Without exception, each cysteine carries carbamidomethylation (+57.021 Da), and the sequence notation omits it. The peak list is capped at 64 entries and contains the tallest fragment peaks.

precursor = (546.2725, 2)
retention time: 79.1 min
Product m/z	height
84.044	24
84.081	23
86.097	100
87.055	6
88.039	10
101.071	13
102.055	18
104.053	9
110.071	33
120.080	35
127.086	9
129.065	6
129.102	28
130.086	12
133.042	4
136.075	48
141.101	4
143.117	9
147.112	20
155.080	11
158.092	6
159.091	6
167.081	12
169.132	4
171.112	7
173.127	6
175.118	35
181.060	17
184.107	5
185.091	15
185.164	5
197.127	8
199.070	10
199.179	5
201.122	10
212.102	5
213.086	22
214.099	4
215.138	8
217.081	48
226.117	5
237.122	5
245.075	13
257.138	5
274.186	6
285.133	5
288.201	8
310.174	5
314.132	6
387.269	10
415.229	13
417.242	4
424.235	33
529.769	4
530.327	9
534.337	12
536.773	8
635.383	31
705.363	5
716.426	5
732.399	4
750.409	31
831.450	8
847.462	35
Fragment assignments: immonium E-H2O = 84.04 | immonium L/I = 86.10 | a1 = 88.04 | immonium E = 102.06 | immonium F = 120.08 | y1-NH3 = 158.09 | y1 = 175.12 | PD-CO internal = 185.09 | PD internal = 213.09 | a2 = 217.08 | b2 = 245.08 | y2 = 274.19 | a3 = 314.13 | y3 = 387.27 | y7-H2O 2+ = 415.23 | y7 2+ = 424.24 | y4 = 534.34 | y5 = 635.38 | y6-H2O = 732.40 | y6 = 750.41 | y7 = 847.46
Peptide: DEPDTFLVR
Estimated probability: 99%
Mass error: +0.9 ppm; Backbone bonds with an ion: 7 of 8; Protein match: protein-tyrosine-phosphatase (PTPN6, A0A671WLW3); Residues: 128-136; Protein's organism: Sparus aurata; Neutral mass: 1090.530 Da

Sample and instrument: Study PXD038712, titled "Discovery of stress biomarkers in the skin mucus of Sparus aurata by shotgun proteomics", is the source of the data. Source species: Sparus aurata. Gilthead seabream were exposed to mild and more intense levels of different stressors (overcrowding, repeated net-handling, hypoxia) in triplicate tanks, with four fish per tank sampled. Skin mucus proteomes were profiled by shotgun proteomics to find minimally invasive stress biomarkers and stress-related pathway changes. Sample details: material: skin mucus; treatment: hypoxia. Enzyme: trypsin. Tandem mass spectra were obtained on Q Exactive.